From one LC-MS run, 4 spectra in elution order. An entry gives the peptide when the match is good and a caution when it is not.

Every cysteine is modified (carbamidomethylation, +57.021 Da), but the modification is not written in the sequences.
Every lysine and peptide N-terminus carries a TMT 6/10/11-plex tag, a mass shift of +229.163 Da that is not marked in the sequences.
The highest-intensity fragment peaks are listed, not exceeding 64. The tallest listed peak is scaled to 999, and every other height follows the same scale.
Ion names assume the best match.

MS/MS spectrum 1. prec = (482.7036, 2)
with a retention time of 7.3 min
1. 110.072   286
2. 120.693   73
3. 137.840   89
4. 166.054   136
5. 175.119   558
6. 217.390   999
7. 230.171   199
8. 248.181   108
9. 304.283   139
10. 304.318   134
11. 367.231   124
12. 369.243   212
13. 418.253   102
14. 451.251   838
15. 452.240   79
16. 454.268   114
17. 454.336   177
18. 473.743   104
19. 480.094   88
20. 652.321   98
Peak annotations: nothing assigned
Assignment: not identified

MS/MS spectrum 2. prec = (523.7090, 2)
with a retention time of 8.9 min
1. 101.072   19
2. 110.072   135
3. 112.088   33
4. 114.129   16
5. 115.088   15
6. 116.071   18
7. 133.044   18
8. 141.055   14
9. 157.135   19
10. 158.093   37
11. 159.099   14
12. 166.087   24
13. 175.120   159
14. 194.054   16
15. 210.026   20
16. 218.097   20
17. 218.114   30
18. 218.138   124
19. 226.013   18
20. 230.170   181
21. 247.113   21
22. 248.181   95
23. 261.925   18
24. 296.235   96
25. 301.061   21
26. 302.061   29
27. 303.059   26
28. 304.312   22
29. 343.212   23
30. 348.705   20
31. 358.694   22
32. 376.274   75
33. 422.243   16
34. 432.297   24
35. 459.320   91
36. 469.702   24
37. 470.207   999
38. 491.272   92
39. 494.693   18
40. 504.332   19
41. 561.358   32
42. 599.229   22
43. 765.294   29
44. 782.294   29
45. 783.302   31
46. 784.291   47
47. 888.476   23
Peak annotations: nothing assigned
Assignment: none found

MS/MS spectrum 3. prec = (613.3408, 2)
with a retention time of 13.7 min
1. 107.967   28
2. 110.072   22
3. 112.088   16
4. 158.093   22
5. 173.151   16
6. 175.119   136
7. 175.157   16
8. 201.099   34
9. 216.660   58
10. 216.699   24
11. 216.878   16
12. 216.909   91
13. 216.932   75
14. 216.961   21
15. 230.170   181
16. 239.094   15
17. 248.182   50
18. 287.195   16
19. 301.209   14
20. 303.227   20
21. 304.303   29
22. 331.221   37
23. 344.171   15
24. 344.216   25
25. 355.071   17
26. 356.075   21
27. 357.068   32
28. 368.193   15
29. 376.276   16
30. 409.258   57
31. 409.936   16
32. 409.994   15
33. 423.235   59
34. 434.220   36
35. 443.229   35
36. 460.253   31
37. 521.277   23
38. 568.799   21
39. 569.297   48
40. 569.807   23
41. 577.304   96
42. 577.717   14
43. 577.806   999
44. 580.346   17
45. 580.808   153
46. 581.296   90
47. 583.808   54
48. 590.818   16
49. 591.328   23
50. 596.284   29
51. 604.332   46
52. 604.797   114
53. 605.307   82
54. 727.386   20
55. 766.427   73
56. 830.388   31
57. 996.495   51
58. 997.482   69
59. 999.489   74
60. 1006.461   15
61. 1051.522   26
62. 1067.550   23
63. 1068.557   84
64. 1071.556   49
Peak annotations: nothing assigned
Assignment: no reliable match

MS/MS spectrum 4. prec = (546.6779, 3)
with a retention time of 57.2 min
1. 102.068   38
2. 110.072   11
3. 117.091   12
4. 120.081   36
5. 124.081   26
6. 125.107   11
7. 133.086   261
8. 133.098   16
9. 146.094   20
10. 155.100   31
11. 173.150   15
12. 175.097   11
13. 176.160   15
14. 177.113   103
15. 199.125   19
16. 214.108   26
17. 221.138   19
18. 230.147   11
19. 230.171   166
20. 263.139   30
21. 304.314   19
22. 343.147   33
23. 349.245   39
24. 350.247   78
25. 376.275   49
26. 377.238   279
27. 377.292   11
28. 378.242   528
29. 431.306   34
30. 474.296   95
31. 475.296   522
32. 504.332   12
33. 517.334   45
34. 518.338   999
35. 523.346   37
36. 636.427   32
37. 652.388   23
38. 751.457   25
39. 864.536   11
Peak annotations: nothing assigned
Assignment: no confident match

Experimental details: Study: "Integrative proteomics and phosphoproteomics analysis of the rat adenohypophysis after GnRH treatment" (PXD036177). Species sampled: Rattus norvegicus. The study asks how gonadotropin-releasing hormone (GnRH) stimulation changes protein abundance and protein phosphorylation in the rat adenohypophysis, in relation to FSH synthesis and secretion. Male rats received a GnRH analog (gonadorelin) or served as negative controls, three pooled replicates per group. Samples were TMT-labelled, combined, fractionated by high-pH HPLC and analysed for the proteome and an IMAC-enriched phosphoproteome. Digestion was done with trypsin. Fragment spectra were generated by HCD and measured on Q Exactive HF.